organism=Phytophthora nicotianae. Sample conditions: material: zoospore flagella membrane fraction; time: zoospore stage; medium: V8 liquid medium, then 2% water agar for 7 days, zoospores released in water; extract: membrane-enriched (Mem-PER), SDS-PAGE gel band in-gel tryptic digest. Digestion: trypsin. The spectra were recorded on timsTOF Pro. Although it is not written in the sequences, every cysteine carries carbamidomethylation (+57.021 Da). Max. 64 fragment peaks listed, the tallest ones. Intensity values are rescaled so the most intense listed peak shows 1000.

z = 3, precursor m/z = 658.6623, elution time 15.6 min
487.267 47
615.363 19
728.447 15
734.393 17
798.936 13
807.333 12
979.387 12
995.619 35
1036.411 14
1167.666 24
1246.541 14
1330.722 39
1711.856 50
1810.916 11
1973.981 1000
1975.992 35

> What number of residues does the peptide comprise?
18 residues long.

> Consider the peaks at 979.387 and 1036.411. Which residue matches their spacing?
Subtraction gives 57.024, which matches the residue mass of glycine (G) (57.021).

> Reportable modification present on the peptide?
Negative.

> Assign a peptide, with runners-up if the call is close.
YVDEHYGDGPILKPASGR
Confidence in the match: 99%

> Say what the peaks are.
y5	487.27
y6	615.36
y7	728.45
y14++	734.39
b6	807.33
b8	979.39
y10	995.62
b9	1036.41
y12	1167.67
b11	1246.54
y13	1330.72
y16	1711.86
y17	1810.92
precursor	1973.98

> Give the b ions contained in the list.
b6, b8, b9 and b11.

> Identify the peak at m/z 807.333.
m/z 807.333 is assigned as b6, that is, the first 6 residues (YVDEHY), charge 1+.